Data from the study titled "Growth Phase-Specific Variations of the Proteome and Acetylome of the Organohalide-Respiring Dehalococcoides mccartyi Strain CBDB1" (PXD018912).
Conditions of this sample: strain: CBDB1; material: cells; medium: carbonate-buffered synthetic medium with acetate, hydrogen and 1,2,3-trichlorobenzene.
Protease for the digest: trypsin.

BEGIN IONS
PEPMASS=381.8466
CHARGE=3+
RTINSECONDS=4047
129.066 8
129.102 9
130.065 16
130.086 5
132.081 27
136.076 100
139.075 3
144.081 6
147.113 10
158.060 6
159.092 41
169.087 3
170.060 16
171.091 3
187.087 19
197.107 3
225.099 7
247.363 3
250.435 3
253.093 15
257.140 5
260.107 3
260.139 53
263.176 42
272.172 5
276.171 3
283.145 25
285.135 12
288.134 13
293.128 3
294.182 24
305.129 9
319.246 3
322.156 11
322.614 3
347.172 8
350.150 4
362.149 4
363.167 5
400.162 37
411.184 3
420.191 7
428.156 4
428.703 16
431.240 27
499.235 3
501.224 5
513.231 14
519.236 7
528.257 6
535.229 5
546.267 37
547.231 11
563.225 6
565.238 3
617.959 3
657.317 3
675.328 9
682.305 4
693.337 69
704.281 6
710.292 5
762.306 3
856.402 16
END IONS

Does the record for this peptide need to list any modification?
No, none to report.

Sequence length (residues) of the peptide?
Length: 8 residues.

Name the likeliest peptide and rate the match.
{"TWYFDHFK": "99%"}

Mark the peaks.
129.102	y1-H2O
130.086	y1-NH3
136.076	imm(Y)
147.113	y1
159.092	imm(W)
225.099	internal-DH-CO
253.093	internal-DH
257.140	internal-HF-CO
260.139	a2
276.171	y2-H2O
285.135	internal-HF
288.134	b2
294.182	y2
322.156	internal-WY-CO
347.172	y5^2+
350.150	internal-WY
400.162	internal-FDH
420.191	y6-NH3^2+
428.703	y6^2+
431.240	y3
513.231	y7-NH3^2+
528.257	y4-H2O
546.267	y4
547.231	internal-FDHF
563.225	internal-YFDH
675.328	y5-H2O
693.337	y5
856.402	y6

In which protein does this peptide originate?
Reductive dehalogenase (DA01_08075, A0A0V8LXD7), residues 405 to 412; the same sequence is also encoded elsewhere (other genes: 1).